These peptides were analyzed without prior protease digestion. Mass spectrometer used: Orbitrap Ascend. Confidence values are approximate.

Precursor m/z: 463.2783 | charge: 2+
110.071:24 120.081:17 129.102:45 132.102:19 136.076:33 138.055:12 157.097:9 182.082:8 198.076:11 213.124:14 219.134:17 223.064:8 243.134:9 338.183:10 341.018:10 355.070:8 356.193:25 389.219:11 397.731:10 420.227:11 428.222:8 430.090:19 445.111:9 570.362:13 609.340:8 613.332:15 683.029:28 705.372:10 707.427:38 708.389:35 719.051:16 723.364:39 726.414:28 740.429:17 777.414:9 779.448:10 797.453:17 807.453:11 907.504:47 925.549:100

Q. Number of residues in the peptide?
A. 9 residues in total.

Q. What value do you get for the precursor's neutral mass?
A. M = (m/z − 1.00728) × 2 = 924.542 Da.

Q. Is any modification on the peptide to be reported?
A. No reportable modification.

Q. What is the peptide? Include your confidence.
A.
1) KAISAVHSL, strong
2) KAVSAIHSL, very weak
Another sequence also explains some of the peaks.

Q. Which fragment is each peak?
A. 110.071 -> H immonium; 132.102 -> y1; 219.134 -> y2; 338.183 -> y3-H2O; 356.193 -> y3; 389.219 -> b8-NH3++; 397.731 -> b8++; 570.362 -> b6; 613.332 -> y6; 707.427 -> b7; 726.414 -> y7; 779.448 -> y8-H2O; 797.453 -> y8; 925.549 -> parent

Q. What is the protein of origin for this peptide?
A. Dedicator of cytokinesis protein 6 (DOCK6, Q96HP0), residues 1134 to 1142.

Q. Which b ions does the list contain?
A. b6, b7 and b8.

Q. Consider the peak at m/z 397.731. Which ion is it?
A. What appears at m/z 397.731 is b8++, namely the first 8 residues (KAISAVHS), charge 2+.